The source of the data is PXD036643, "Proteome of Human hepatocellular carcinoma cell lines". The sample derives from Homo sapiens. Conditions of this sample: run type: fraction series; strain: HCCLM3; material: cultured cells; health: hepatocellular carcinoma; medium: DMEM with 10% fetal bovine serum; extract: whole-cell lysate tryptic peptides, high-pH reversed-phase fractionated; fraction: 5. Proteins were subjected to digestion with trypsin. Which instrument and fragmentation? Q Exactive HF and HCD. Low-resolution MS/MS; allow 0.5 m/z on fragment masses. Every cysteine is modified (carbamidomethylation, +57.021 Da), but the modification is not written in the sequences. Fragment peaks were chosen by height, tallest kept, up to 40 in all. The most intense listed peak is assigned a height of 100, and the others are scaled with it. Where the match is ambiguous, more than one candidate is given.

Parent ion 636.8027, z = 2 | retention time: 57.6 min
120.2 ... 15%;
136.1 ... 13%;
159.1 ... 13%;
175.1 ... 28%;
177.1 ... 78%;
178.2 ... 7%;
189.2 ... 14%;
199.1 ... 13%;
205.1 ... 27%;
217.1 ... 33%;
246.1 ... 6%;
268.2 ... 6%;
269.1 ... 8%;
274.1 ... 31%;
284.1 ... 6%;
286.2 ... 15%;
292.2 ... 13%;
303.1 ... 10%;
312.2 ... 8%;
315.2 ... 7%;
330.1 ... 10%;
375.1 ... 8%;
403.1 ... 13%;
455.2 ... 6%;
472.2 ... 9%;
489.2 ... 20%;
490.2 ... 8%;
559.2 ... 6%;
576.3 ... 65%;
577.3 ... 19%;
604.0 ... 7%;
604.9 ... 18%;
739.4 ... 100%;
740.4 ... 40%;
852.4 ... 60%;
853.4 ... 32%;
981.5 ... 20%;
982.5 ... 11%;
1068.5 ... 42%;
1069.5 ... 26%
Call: GFSELYSWQR (0.99)
PTMs: none | Elemental formula: C59H81N15O17 | Monoisotopic mass: 1271.5935 Da | Bond coverage: 8 of 9 | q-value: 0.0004 | Protein match: Isoleucine--tRNA ligase, mitochondrial (IARS2, Q9NSE4) | Position in protein: 92-101 | Neutral mass: 1271.591 Da | Specificity: one end was not made by the enzyme
Assigned peaks: 120.2 F immonium, 136.1 Y immonium, 159.1 W immonium, 175.1 y1, 177.1 a2, 205.1 b2, 274.1 b3-H2O, 286.2 y2-NH3, 292.2 b3, 303.1 y2, 403.1 b4-H2O, 472.2 y3-NH3, 489.2 y3, 490.2 y3 iso1, 559.2 y4-NH3, 576.3 y4, 577.3 y4 iso1, 739.4 y5, 740.4 y5 iso1, 852.4 y6, 853.4 y6 iso1, 981.5 y7, 982.5 y7 iso1, 1068.5 y8, 1069.5 y8 iso1